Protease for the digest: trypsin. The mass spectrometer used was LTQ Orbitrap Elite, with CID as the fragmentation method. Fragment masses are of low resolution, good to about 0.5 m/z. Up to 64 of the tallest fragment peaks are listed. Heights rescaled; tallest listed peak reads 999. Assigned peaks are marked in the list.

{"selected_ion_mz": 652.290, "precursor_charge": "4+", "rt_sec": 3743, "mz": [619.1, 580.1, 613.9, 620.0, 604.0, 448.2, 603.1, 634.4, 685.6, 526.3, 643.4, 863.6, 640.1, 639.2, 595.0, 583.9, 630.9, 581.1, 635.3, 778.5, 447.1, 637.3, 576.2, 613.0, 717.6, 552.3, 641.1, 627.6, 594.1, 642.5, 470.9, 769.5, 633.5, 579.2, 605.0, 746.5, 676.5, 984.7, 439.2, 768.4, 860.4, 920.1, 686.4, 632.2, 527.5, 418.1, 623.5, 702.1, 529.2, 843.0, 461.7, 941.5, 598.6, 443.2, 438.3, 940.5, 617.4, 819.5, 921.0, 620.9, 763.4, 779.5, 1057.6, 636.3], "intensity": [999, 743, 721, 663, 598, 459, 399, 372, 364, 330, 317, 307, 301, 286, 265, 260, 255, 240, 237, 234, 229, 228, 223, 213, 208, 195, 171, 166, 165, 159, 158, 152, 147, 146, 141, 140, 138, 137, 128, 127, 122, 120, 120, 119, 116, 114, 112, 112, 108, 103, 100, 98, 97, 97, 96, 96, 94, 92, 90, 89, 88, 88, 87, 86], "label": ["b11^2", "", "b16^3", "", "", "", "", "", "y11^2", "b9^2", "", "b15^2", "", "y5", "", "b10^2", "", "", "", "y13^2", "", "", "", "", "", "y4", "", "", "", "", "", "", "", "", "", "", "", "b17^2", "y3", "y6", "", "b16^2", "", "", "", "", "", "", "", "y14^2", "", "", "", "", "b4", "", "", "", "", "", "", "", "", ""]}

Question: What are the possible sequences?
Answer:
1) RPLAPEEEEDAGC(cam)RDLESLS(ph)PR (prob. 90%)